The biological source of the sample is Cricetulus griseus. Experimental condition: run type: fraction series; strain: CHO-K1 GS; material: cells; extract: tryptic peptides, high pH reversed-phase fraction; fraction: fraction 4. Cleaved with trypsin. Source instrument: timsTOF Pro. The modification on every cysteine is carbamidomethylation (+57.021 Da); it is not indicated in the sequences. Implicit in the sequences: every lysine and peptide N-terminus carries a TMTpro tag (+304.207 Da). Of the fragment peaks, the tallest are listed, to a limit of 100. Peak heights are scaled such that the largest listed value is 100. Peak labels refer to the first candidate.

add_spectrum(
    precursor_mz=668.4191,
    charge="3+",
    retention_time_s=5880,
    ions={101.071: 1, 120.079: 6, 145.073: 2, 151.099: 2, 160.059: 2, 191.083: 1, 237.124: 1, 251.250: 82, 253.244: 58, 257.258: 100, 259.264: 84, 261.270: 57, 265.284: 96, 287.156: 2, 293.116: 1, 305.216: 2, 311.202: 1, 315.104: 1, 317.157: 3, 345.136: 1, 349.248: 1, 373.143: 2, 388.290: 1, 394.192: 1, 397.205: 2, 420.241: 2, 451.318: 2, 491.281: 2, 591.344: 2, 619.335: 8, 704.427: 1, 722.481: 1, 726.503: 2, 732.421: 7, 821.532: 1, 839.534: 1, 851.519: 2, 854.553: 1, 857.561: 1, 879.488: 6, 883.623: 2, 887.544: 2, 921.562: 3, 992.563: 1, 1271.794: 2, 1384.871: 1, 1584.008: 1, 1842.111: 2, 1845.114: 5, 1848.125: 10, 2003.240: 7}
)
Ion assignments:
mz,ion
451.318,y1 +K
883.623,y2 +K
1584.008,y8
420.241,b1 +D
491.281,b2 +A
619.335,b3 +Q
732.421,b4 +L
879.488,b5 +F
992.563,b6 +I
591.344,a3
704.427,a4
2003.240,prec
101.071,immonium Q
120.079,immonium F
305.216,cleaved tag
Possible peptides:
  DAQLFIQKK [strong]
Calculated monoisotopic mass: 2002.2397 Da
Error: -2.1 ppm
Bond coverage: 8 of 8
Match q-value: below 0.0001
Order not shown by the fragments: none